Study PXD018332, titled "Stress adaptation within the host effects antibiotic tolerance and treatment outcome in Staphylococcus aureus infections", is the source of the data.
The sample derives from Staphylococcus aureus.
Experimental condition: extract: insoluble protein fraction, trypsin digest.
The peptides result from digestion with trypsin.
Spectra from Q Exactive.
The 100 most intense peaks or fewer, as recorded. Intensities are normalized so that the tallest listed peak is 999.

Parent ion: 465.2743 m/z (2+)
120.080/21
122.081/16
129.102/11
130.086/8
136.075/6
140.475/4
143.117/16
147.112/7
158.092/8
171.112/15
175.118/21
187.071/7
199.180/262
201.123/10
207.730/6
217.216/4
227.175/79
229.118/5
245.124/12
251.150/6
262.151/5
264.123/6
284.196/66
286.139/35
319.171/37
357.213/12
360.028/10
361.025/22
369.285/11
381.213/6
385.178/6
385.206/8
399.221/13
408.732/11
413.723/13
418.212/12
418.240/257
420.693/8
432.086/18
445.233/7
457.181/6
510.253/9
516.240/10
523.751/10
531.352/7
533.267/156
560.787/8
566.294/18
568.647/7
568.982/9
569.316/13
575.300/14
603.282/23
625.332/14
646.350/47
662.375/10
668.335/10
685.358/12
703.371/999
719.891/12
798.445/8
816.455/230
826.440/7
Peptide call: ILGLDVGSR
Assignment confidence: 99%
Also possible: nothing close
Chemical formula: C40H72N12O13
Calculated mass: 928.5342 Da
Intensity explained: 85%
From protein: Putative pre-16S rRNA nuclease (SAV1616, P67489)
Position in protein: 6-14
Protein's organism: Staphylococcus aureus
Precursor neutral mass: 928.534 Da
Matched peaks: 143.117 -> internal LG-CO, 158.092 -> y1-NH3, 171.112 -> internal LG, 175.118 -> y1, 199.180 -> a2, 201.123 -> internal LD-CO, 227.175 -> b2, 229.118 -> internal LD, 245.124 -> y2-NH3, 262.151 -> y2, 284.196 -> b3, 286.139 -> internal GLD, 319.171 -> y3, 385.206 -> internal GLDV, 399.221 -> internal LGLD, 408.732 -> y8(2+), 418.240 -> y4, 516.240 -> y5-NH3, 533.267 -> y5, 646.350 -> y6, 685.358 -> y7-H2O, 703.371 -> y7, 798.445 -> y8-H2O, 816.455 -> y8